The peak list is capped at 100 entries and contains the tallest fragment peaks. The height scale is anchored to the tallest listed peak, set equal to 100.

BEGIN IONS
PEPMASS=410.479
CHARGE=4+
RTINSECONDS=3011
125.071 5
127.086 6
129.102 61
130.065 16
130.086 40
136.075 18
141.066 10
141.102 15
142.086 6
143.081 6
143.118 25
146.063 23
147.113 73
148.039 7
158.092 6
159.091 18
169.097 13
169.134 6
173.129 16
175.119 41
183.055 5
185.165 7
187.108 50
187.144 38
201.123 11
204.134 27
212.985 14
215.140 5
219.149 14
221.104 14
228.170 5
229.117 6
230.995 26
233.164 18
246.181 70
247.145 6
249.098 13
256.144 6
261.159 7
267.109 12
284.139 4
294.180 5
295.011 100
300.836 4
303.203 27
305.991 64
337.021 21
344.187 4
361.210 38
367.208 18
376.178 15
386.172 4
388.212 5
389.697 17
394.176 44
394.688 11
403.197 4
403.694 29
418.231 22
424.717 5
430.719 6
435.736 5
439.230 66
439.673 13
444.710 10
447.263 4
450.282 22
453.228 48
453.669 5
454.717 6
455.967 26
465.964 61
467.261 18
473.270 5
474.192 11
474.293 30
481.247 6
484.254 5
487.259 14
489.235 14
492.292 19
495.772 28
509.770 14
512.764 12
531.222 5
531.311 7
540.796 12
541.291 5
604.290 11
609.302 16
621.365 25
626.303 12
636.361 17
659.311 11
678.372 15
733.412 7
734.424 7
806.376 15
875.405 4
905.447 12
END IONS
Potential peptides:
#1 [Carbamidomethyl]-SDRDKFVIFLDVK [0.35]
#2 SDRDK[Carbamidomethyl]FVIFLDVK [0.25]
#3 SD[Carbamidomethyl]RDKFVIFLDVK [0.05]
#4 SDRD[Carbamidomethyl]KFVIFLDVK [0.05]
Same sequence; the site is what is uncertain.
Observed mass: 1637.887 Da
Fragment ions for the leading candidate:
mz,ion
129.102,y1-H2O+
130.086,y1-NH3+
147.113,y1+
228.170,y2-H2O+
246.181,y2+
361.210,y3+
394.688,b6-H2O++
403.694,b6++
444.710,b7-NH3++
453.228,b7++
474.293,y4+
509.770,b8++
531.222,b4+
621.365,y5+
659.311,b5+
806.376,b6+
905.447,b7+

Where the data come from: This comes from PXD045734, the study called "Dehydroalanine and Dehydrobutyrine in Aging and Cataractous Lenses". Sample species: Homo sapiens. The sample: material: lens fiber cells; extract: urea-insoluble fraction; lens region: outer nucleus. The sample was digested using trypsin. The fragmentation method was HCD, and the measurements were made on Q Exactive.